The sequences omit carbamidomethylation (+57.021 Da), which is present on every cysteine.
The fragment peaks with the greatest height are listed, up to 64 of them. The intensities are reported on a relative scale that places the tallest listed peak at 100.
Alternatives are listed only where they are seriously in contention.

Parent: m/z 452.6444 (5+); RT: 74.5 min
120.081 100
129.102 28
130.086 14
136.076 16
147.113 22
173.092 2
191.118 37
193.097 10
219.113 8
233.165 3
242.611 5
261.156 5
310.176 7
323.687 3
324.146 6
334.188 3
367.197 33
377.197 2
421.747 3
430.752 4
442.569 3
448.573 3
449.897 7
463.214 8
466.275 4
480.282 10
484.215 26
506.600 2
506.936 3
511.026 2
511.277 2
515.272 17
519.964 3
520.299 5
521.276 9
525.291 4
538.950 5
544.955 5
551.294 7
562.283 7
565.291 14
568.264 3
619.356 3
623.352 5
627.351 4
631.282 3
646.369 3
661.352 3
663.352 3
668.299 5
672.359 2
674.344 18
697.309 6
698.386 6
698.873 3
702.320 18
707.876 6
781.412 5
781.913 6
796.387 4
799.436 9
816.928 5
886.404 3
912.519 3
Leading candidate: AFPRDDPSKPVHLTAFIGYK
Probability: 0.99
PTMs: none; Elemental formula: C106H159N27O28; Explained intensity: 74%; Backbone bonds with an ion: 13 of 19; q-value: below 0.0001; Protein match: 60S ribosomal protein L3 (LOC113506956, A0A7E5WYP5); Position in protein: 31-50; Organism: Trichoplusia ni; Precursor neutral mass: 2258.186 Da; Order not fixed by the main ion series: A1-F2, P3-D6, P7-S8, P10-V11
Marked peaks:
120.081: immonium F
129.102: y1-H2O
130.086: y1-NH3
136.076: immonium Y
147.113: y1
173.092: internal-TA
191.118: a2
219.113: b2
310.176: y2
334.188: internal-PVH
367.197: y3
449.897: b12^3+
480.282: y4
484.215: internal-PRDD
519.964: y14^3+
520.299: y14^3+ isotope
521.276: b14^3+
525.291: y9^2+
544.955: b15^3+
619.356: internal-PVHLTA
623.352: y11^2+
627.351: y5
646.369: internal-PSKPVH
668.299: internal-PRDDPS
674.344: b12^2+
698.386: y6
702.320: b6
781.412: b14^2+
781.913: b14^2+ isotope
799.436: y7
816.928: b15^2+
886.404: b8
912.519: y8

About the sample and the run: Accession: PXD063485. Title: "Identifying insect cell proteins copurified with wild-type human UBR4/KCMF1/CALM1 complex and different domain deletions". The sample was sourced from Trichoplusia ni. Sample conditions: strain: High Five cells; material: purified recombinant human UBR4/KCMF1/CALM1 complex with copurified insect proteins; extract: HisTrap affinity and size-exclusion purification. Protease used: trypsin. Instrument and fragmentation method: Orbitrap Exploris 480, HCD.